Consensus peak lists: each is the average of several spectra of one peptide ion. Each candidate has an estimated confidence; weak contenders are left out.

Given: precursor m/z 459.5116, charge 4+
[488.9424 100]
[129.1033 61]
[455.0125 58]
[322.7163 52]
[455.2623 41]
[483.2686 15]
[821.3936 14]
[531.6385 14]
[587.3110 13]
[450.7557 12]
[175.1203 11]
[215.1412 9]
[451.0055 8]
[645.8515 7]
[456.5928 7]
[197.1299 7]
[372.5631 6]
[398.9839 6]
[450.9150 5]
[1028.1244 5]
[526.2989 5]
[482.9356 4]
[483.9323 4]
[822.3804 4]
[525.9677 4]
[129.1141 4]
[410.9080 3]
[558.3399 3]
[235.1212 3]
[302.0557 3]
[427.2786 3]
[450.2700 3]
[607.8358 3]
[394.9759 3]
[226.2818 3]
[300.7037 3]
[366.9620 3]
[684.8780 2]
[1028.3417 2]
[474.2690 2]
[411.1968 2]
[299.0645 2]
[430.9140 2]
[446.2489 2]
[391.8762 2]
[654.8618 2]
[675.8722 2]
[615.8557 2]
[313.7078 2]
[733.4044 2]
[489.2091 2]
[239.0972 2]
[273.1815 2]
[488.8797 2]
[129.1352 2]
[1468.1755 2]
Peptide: ELKPHDRTVDVTIRR 99%
Modified residues: none
Formula: C78H135N27O24
Calculated mass: 1834.0173 Da
Backbone bonds with an ion: 8 of 14
Protein: Aerobic respiration control protein ArcA (arcA, P0A9Q1)
Taxon: Escherichia coli
Matched peaks:
  129.1141 immonium R
  175.1203 y1
  215.1412 a2
  235.1212 int. PH
  273.1815 y4^2
  313.7078 y5-H2O^2
  322.7163 y5^2
  366.9620 y12^4
  372.5631 y9^3
  398.9839 y13^4
  410.9080 y10^3
  427.2786 y3-NH3
  450.2700 b4-H2O
  455.0125 precursor-H2O^4
  455.2623 precursor-NH3^4
  456.5928 y11^3
  488.9424 y12^3
  531.6385 y13^3
  558.3399 y9^2
  587.3110 b10-H2O^2
  615.8557 y10^2
  645.8515 b11^2
  675.8722 y11-NH3^2

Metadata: Sample source (organism): Escherichia coli. Fragmentation type: HCD.